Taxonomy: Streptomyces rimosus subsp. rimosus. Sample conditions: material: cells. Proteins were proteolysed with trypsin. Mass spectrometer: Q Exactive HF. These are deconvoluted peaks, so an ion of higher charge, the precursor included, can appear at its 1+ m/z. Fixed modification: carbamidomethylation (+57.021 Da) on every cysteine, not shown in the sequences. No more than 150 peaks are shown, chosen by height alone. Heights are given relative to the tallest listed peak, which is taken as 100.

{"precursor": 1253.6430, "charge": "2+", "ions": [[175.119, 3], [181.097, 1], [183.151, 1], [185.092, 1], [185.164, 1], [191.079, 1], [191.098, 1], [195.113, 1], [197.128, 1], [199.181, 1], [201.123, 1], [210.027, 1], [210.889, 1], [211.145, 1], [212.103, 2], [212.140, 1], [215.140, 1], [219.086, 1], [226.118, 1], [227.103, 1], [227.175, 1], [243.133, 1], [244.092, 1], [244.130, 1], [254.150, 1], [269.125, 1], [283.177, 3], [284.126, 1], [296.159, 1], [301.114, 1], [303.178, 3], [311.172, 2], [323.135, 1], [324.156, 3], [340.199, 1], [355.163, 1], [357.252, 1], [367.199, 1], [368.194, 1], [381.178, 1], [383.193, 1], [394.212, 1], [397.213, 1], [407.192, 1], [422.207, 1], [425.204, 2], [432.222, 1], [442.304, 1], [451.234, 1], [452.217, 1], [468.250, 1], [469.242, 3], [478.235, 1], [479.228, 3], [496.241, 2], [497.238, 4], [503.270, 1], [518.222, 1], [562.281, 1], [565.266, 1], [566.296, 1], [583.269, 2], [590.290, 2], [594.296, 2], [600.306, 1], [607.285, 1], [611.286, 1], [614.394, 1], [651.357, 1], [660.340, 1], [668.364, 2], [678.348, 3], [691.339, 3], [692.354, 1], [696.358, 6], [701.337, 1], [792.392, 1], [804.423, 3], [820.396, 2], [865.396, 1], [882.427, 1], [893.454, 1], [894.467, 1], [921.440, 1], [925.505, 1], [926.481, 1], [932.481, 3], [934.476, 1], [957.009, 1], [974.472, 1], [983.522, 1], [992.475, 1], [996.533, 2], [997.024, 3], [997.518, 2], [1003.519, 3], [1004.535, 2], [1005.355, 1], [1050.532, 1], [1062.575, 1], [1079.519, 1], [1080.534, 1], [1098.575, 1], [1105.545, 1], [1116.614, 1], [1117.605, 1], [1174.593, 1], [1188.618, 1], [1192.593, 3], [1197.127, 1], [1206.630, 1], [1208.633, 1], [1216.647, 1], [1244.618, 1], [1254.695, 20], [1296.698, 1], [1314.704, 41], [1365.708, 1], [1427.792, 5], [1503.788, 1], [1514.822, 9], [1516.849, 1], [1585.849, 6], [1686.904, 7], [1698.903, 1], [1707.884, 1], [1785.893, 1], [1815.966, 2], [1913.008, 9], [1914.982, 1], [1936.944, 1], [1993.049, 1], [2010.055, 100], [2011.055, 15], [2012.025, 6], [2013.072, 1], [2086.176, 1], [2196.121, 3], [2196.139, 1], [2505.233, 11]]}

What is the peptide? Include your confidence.
GGPVGEPPETASLPTLAQLTSAEQR
Chance of being right: 99%

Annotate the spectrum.
175.119: y1+ +R | 303.178: y2+ +Q | 432.222: y3+ +E | 590.290: y5+ +SA | 804.423: y7+ +LT | 932.481: y8+ +Q | 1003.519: y9+ +A | 1116.614: y10+ +L | 1314.704: y12+ +PT | 1427.792: y13+ +L | 1514.822: y14+ +S | 1585.849: y15+ +A | 1686.904: y16+ +T | 1913.008: y18+ +PE | 957.009: y18++ | 2010.055: y19+ +P | 2196.121: y21+ +GE | 1098.575: y21++ | 212.103: b3+ +GGP | 311.172: b4+ +V | 368.194: b5+ +G | 497.238: b6+ +E | 594.296: b7+ +P | 691.339: b8+ +P | 820.396: b9+ +E | 921.440: b10+ +T | 992.475: b11+ +A | 1192.593: b13+ +SL | 1503.788: b16+ +PTL | 1815.966: b19+ +AQL | 1296.698: y12-H2O+ | 1993.049: y19-NH3+ | 996.533: y19-H2O++ | 479.228: b6-H2O+ | 974.472: b11-H2O+ | 283.177: a4+ | 340.199: a5+ | 469.242: a6+ | 566.296: a7+ | 792.392: a9+ | 183.151: internal LP-CO | 195.113: internal PP | 197.128: internal PV | 201.123: internal SL | 211.145: internal LP | 215.140: internal TL | 227.103: internal EP | 254.150: internal GPV | 284.126: internal GEP | 324.156: internal EPP | 381.178: internal GEPP | 383.193: internal PVGE | 425.204: internal PPET | 496.241: internal PPETA | 2011.055: y19+ isotope

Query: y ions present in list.
y1, y2, y3, y5, y7, y8, y9, y10, y12, y13, y14, y15, y16, y18, y19 and y21.

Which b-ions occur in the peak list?
b3, b4, b5, b6, b7, b8, b9, b10, b11, b13, b16 and b19.